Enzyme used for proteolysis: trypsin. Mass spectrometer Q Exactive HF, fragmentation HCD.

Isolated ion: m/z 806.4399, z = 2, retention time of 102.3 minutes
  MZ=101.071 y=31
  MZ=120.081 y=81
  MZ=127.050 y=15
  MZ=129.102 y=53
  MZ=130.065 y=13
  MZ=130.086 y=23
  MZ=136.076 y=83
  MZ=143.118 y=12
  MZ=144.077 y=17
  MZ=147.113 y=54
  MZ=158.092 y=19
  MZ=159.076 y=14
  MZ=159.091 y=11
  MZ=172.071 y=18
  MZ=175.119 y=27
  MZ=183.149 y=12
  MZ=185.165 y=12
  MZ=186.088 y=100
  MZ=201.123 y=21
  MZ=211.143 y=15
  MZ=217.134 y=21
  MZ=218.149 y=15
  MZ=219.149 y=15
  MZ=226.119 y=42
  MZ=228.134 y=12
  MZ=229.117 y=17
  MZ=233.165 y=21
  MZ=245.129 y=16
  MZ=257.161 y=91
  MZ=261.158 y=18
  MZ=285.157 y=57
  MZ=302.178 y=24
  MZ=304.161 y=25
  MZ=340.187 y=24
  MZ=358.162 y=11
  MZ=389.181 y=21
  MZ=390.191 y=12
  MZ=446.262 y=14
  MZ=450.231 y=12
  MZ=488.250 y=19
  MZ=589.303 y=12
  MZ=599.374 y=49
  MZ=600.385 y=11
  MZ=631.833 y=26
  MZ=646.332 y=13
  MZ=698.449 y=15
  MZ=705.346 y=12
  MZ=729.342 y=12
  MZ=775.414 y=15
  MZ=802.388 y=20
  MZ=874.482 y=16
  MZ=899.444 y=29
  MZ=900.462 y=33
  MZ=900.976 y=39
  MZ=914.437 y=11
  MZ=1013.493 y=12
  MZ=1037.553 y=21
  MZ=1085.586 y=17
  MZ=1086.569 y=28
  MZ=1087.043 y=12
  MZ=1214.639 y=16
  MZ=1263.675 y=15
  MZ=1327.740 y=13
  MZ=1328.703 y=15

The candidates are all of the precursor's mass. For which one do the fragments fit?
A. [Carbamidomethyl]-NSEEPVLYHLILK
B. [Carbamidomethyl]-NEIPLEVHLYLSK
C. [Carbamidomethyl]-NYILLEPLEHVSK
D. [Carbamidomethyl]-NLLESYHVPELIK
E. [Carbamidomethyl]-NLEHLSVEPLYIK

D
Matches (b and y ions) = 2 for A, 2 for B, 2 for C, 10 for D and 4 for E.

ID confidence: 85%
Annotated peaks:
mz,ion
147.11,y1
599.37,y5
698.45,y6
1085.59,y9
1214.64,y10
1327.74,y11
172.07,b1
285.16,b2
914.44,b7
1013.49,b8
129.10,y1-H2O
130.09,y1-NH3
144.08,a1
257.16,a2
340.19,int(PEL)
136.08,Y immonium